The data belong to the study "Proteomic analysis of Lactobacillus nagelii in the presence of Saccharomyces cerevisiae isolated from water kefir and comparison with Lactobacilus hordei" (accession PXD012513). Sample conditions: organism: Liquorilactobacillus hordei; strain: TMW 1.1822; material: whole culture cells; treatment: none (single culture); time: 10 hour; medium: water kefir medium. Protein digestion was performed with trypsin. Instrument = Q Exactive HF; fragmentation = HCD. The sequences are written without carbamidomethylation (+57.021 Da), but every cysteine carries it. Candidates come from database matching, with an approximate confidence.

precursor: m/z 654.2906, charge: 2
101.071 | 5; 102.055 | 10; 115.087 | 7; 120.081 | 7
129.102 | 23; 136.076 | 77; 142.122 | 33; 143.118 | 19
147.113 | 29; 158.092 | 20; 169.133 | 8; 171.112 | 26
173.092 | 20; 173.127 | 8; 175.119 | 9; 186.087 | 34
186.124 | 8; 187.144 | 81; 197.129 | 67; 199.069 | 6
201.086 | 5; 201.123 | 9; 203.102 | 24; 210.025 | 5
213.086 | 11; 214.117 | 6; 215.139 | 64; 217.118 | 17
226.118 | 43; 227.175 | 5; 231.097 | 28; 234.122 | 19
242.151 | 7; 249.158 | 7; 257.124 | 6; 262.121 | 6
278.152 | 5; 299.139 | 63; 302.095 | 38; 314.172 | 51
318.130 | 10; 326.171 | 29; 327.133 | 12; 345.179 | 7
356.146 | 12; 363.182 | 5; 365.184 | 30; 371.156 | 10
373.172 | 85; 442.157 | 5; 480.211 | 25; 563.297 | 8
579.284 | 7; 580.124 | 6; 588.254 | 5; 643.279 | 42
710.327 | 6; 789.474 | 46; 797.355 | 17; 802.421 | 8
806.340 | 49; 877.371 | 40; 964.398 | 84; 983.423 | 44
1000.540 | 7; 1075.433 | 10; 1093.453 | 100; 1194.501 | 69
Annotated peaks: [(147.113, "y1+"), (278.152, "y2+"), (365.184, "y3+"), (480.211, "y4+"), (643.279, "y5+"), (806.340, "y6+"), (877.371, "y7+"), (964.398, "y8+"), (1093.453, "y9+"), (1194.501, "y10+"), (215.139, "b2+"), (129.102, "y1-H2O+"), (1075.433, "y9-H2O+"), (197.129, "b2-H2O+"), (326.171, "b3-H2O+"), (187.144, "a2+"), (203.102, "internal-TE-CO"), (213.086, "internal-TE-H2O"), (231.097, "internal-TE"), (299.139, "internal-YY-CO"), (318.130, "internal-TES"), (327.133, "internal-YY"), (102.055, "imm. E"), (136.076, "imm. Y")]
Sequences that fit:
1. ITESAYYDSMK (confidence 90%)
Mods: none
Theoretical neutral mass: 1306.5751 Da
Matched intensity: 58%
Source protein: Foldase protein PrsA (prsA, A0A3S6QQ58)
Position in protein: 32-42
Species: Liquorilactobacillus hordei
Observed mass: 1306.567 Da
Order not shown by the fragments: none